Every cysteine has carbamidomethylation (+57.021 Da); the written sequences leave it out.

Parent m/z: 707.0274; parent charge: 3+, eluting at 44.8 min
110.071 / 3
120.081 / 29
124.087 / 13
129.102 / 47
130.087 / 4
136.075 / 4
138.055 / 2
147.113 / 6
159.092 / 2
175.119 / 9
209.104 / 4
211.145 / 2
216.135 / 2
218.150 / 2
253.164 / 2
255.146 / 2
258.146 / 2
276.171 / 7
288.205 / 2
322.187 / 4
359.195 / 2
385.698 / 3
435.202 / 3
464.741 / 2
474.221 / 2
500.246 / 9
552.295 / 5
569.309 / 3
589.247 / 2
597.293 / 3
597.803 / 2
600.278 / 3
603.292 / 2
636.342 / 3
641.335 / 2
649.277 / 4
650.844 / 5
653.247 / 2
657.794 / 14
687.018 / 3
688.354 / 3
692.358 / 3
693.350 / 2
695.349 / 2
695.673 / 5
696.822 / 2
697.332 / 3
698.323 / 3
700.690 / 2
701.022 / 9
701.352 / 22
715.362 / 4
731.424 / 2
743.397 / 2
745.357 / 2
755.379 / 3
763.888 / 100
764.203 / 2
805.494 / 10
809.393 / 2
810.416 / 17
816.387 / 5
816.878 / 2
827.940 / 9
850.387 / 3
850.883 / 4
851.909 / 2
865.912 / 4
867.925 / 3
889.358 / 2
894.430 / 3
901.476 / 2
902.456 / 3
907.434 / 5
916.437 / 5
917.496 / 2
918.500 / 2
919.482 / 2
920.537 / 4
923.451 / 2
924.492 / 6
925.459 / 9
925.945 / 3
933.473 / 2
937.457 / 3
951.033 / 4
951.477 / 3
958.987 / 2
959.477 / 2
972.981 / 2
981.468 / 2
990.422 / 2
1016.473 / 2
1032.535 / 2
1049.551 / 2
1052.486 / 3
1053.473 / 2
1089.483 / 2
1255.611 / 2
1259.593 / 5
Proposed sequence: LRDDNRYHEDIFGVTLR
Match confidence: very high, 99%
Mods: none | Error: -0.1 ppm | Intensity explained: 34% | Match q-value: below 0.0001 | Taxon: Mus musculus | Observed mass: 2118.060 Da | Residues whose order the peaks leave open: L1-R2, N5-R6, Y7-H8, I11-G13
Fragment matches: immonium F (120.081), precursor-NH3+++ (701.352), y13++ (810.416), b10++ (657.794), y7 (805.494), b4 (500.246), y1 (175.119), y15++ (925.459), precursor-H2O+++ (701.022), b15++ (916.437), b13++ (816.387), b15-H2O++ (907.434), immonium Y (136.075), b10-NH3++ (649.277), b14++ (865.912), b8-H2O (1052.486), immonium H (110.071), b6++ (385.698), y14++ (867.925), b9++ (600.278), y9 (1049.551), int. GVT (258.146), b16++ (972.981), b8-NH3 (1053.473), y2 (288.205), b2-NH3 (253.164), y9-NH3 (1032.535)

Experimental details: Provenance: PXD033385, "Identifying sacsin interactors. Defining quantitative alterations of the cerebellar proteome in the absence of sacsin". Species listed for the study: Homo sapiens and Mus musculus. The sample: strain: C57BL/6; material: cerebellum; genotype: Sacs knockout; extract: whole tissue lysate (8 M urea); method: Orbitrap Exploris 480. Digested with trypsin. These are HCD spectra.